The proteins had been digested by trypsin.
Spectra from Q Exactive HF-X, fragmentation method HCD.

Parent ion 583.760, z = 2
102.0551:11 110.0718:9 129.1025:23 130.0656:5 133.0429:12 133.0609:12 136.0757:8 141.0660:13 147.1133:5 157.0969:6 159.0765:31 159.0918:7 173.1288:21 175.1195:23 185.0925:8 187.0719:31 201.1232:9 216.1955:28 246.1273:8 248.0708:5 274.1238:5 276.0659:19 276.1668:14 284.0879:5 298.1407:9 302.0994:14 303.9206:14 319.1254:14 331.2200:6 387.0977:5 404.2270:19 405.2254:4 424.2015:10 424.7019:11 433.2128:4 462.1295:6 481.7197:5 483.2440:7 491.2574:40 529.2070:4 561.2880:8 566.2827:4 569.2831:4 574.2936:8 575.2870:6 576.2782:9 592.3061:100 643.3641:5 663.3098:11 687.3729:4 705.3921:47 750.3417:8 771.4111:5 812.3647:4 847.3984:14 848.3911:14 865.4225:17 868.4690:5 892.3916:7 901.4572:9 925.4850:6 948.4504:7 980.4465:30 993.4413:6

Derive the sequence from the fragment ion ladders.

Precursor m/z = 583.760, charge = 2+, neutral mass = 1165.505 Da.

y-ion series, C-terminus onward, starting at 19.018 (water plus a proton):
y1 175.1195: +156.1017 = R
y2 276.1668: +101.0473 = T
y3 404.2270: +128.0602 = Q
y4 491.2574: +87.0304 = S
y5 592.3061: +101.0487 = T
y6 705.3921: +113.0860 = L/I
y7 865.4225: +160.0304 = C(+57.02)
y8 980.4465: +115.0240 = D
MH+ - last y ion: 186.07 = possibly W, or A + D, or E + G (order not shown)

b series, N-terminal residue first, counted from a proton (1.007):
b(n) 187.0719: +186.0646 = possibly W, or A + D, or E + G (order not shown)
b(n) 302.0994: +115.0275 = D
b(n) 462.1295: +160.0301 = C(+57.02)

From these steps alone: <gap 186.0646>DC[Carbamidomethyl]LTSQTR. Read L as L or I.

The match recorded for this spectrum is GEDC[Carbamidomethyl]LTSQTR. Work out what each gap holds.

186.0646 Da is GE, whose residues add up to 186.064.
Whole peptide: calculated 1165.503 Da, measured 1165.505.

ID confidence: secure
Ion assignments:
102.06 → imm(E)
133.04 → imm(C(cam))
159.08 → a2
175.12 → y1
187.07 → b2
246.13 → internal C[Carbamidomethyl]L-CO
248.07 → internal DC[Carbamidomethyl]-CO
274.12 → internal C[Carbamidomethyl]L
276.07 → internal DC[Carbamidomethyl]
276.17 → y2
284.09 → b3-H2O
302.10 → b3
404.23 → y3
424.70 → y7-NH3++
433.21 → y7++
462.13 → b4
481.72 → y8-H2O++
491.26 → y4
574.29 → y5-H2O
592.31 → y5
687.37 → y6-H2O
705.39 → y6
848.39 → y7-NH3
865.42 → y7
980.45 → y8